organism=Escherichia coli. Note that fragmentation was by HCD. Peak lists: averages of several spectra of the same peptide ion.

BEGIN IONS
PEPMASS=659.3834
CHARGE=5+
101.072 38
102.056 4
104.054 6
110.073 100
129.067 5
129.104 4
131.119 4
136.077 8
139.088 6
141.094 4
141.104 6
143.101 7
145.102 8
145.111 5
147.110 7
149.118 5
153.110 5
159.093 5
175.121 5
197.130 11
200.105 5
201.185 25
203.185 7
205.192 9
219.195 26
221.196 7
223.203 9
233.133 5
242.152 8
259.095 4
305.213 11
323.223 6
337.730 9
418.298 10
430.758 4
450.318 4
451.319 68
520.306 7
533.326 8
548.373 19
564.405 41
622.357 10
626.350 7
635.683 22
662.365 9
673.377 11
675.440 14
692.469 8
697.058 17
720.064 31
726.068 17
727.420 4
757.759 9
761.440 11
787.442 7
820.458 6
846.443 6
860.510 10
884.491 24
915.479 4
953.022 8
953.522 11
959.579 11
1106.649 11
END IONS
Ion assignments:
110.073 → H immonium
451.319 → y1+
564.405 → y2+
101.072 → Q immonium
884.491 → b13++
635.683 → b14+++
726.068 → b17+++
697.058 → b16+++
675.440 → y3-NH3+
1106.649 → b7+
761.440 → b4+
305.213 → intact tag
673.377 → b15+++
959.579 → b6+
953.522 → b14++ iso1
860.510 → b5+
418.298 → b1+
622.357 → b8++
662.365 → b3+
692.469 → y3+
953.022 → b14++
242.152 → int(QI)
533.326 → b2+
787.442 → b19+++
820.458 → b12++
200.105 → int(AQ)
102.056 → E immonium
727.420 → b10++
Shortlist:
1. (itraq8)-IDEVVVFHPLGEQHIASIAQIQLK(itraq8) (confident)
Chemical formula: C137[13C]14H246N38[15N]2O41; Monoisotopic mass: 3291.8805 Da; Intensity explained: 63%; Species: Escherichia coli; Order not fixed by the main ion series: P9-L10, G11-E12, I18-A19, Q20-I21